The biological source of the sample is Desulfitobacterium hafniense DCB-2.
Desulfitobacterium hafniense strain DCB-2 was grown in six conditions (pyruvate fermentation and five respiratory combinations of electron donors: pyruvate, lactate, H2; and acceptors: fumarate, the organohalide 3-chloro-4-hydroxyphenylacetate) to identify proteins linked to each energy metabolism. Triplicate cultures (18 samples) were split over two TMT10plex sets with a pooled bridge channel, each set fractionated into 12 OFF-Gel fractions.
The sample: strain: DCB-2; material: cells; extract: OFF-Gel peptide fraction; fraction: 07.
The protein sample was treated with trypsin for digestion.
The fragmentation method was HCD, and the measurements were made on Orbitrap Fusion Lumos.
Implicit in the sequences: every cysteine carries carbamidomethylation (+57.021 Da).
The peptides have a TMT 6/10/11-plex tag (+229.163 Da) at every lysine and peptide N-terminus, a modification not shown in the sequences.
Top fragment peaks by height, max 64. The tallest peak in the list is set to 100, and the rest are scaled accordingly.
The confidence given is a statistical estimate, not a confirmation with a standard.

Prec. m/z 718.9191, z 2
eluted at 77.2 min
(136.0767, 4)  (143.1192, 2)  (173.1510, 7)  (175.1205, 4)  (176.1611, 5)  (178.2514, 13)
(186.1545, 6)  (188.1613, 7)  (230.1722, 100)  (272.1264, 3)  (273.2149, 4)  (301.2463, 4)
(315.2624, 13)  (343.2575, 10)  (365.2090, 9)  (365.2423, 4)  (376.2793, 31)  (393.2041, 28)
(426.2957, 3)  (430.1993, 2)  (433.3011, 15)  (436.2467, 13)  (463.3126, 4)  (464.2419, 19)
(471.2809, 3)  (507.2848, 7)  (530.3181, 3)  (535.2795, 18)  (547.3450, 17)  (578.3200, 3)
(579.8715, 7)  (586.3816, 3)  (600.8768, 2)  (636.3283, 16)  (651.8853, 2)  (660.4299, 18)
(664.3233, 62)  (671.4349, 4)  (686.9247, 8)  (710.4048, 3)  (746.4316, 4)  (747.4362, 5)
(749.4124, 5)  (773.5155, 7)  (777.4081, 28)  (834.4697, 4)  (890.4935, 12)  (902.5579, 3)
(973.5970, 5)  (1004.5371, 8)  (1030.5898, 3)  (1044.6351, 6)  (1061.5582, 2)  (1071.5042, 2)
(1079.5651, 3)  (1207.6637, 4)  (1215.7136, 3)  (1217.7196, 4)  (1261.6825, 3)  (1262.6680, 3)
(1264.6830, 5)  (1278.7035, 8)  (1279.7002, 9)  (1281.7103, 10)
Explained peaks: [(376.2793, "y1+"), (433.3011, "y2+"), (547.3450, "y3+"), (660.4299, "y4+"), (773.5155, "y5+"), (902.5579, "y6+"), (973.5970, "y7+"), (1044.6351, "y8+"), (393.2041, "b1+"), (464.2419, "b2+"), (535.2795, "b3+"), (664.3233, "b4+"), (777.4081, "b5+"), (890.4935, "b6+"), (1004.5371, "b7+"), (1061.5582, "b8+"), (530.3181, "y3-NH3+"), (365.2090, "a1+"), (436.2467, "a2+"), (507.2848, "a3+"), (636.3283, "a4+"), (749.4124, "a5+"), (710.4048, "parent-NH3++"), (272.1264, "internal AAE"), (230.1722, "whole tag")]
ID: M(diox)AAEILNGK [highly likely, 90%]
Chemical formula: C56[13C]8H111N13[15N]2O19S
Precursor mass error: +8.8 ppm
Cleavages seen: 8 of 8
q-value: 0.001
Protein: ABC transporter substrate-binding protein (Dhaf_4553, B8FWQ6)
Protein's organism: Desulfitobacterium hafniense
Neutral mass: 1435.824 Da
Stretches of unproven order: none